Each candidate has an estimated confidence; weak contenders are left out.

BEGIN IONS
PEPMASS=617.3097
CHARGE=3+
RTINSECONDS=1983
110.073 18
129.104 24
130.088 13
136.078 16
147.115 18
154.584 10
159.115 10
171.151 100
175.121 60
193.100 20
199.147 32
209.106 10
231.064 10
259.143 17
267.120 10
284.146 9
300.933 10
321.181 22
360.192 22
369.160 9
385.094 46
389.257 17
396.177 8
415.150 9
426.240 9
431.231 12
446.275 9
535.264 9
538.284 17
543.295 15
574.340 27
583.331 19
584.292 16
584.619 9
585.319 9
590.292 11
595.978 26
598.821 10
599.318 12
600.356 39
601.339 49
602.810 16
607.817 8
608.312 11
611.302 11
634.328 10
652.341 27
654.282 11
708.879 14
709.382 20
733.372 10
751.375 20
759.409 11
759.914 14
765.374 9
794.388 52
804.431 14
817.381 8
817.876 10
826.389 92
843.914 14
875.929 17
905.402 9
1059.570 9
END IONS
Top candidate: VVSALRN[Deamidated]GFGGHAM[Oxidation]DSSK
ID confidence: moderate
Neutral mass: 1848.907 Da
Assignments:
- y1, 147.115
- y3, 321.181
- y6, 654.282
- y7++, 396.177
- y16++, 826.389
- y17++, 875.929
- b2, 199.147
- b11, 1059.570
- b12++, 598.821
- b15++, 765.374
- y1-H2O, 129.104
- y1-NH3, 130.088
- y16-CH4SO++, 794.388
- y16-H2O++, 817.381
- y16-NH3++, 817.876
- a2, 171.151
- precursor-CH4SO+++, 595.978
- precursor-H2O+++, 611.302
- immonium H, 110.073
- b12++ iso1, 599.318

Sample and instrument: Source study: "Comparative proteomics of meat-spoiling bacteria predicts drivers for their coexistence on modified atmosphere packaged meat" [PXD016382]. Experimental condition: material: bacterial cells; medium: meat simulation medium; time: exponential growth phase. Proteolysis was carried out with trypsin. The spectra come from Q Exactive HF-X, and fragmentation was by HCD.